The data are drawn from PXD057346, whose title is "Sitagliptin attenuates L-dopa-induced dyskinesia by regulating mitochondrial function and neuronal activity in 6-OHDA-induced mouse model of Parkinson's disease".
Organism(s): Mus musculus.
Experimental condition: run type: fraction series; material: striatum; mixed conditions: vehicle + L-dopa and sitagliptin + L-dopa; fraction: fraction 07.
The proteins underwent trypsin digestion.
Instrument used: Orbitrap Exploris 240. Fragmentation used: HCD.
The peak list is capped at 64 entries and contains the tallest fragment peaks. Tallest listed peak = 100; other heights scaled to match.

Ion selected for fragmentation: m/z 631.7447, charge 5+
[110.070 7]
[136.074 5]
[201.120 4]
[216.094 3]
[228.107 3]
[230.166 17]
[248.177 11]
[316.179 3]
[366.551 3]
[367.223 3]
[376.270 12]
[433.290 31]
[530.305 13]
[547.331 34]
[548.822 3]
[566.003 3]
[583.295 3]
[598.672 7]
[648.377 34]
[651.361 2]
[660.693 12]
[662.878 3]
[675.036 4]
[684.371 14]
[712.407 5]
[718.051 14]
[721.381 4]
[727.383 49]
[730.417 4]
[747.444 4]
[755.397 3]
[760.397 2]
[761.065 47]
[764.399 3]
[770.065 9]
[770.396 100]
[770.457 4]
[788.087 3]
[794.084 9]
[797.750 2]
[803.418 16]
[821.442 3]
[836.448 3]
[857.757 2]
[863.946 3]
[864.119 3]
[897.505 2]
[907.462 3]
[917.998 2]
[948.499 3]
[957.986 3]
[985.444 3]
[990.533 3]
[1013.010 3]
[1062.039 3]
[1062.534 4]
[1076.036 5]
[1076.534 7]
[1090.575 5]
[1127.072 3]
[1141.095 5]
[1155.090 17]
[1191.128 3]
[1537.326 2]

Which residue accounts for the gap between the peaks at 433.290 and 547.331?
The interval measures 114.041 and matches asparagine (N), residue mass 114.043.

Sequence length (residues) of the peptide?
It contains 23 residues.

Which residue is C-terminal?
It is lysine (K).

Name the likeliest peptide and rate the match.
(+229.16)-HSEGVK(+229.16)VEVVRDGEAEEVVTNGK(+229.16), 0.99

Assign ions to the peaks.
376.27 = y1+ +K(+229.16); 433.29 = y2+ +G; 547.33 = y3+ +N; 648.38 = y4+ +T; 747.44 = y5+ +V; 367.22 = b1+ +(+229.16)-H; 583.30 = b3+ +SE; 548.82 = b6++ +GVK(+229.16); 662.88 = b8++ +VE; 712.41 = b9++ +V; 897.51 = b12++ +VRD; 598.67 = b12+++; 990.53 = b14++ +GE; 660.69 = b14+++; 684.37 = b15+++ +A; 1090.58 = b16++ +E; 727.38 = b16+++; 1155.09 = b17++ +E; 770.40 = b17+++; 803.42 = b18+++ +V; 836.45 = b19+++ +V; 530.31 = y3-NH3+; 316.18 = y4-NH3++; 730.42 = y5-NH3+; 907.46 = y15-NH3++; 201.12 = VT internal; 216.09 = TN internal; 110.07 = immonium H; 230.17 = intact tag

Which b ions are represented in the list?
b1, b3, b6, b8, b9, b12, b14, b15, b16, b17, b18 and b19.

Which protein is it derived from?
Protein-arginine deiminase type-2 (Padi2, Q08642), residues 52 to 74.

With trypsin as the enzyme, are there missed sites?
Number missed: 2, directly after K6 and R11.

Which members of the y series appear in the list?
y1, y2, y3, y4 and y5.